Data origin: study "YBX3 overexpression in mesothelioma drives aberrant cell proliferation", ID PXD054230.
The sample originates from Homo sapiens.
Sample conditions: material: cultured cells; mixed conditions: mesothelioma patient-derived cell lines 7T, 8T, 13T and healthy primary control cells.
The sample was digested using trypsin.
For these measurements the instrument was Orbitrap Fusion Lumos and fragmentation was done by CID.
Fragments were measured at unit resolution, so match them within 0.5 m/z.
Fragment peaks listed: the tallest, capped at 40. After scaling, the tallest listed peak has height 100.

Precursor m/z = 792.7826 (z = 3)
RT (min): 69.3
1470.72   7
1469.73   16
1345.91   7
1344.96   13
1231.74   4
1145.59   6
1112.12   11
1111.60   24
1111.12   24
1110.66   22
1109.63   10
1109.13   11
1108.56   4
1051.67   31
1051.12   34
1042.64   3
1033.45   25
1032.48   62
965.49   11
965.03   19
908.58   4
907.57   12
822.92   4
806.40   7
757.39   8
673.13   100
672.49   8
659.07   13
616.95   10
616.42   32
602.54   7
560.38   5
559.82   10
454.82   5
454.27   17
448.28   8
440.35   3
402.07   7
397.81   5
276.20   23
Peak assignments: 276.20 [y2 +TR]; 448.28 [y4 +GD]; 806.40 [y8]; 1032.48 [y10 +PE]; 1145.59 [y11 +L]; 1469.73 [y14 +PNL]; 672.49 [y16^3 +K(+304.21)I]; 397.81 [b2^2 +(+304.21)-GK(+304.21)]; 454.27 [b3^2 +I]; 559.82 [b5^2 +PN]; 1231.74 [b6 +L]; 616.42 [b6^2]; 1344.96 [b7 +L]; 673.13 [b7^2]; 965.03 [b13^2]; 1051.12 [b15^2 +GD]; 907.57 [b3 or b12^2]; 1033.45 [y10 isotope]; 1345.91 [b7 isotope]; 1470.72 [y14 isotope]
Putative peptide: (+304.21)-GK(+304.21)IPNLLPEGSVDGDTR, 0.99
Monoisotopic mass: 2375.3306 Da; Mass error: -1.9 ppm; Intensity explained: 66%; Cleavages seen: 9 of 16; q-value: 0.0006; Observed mass: 2375.326 Da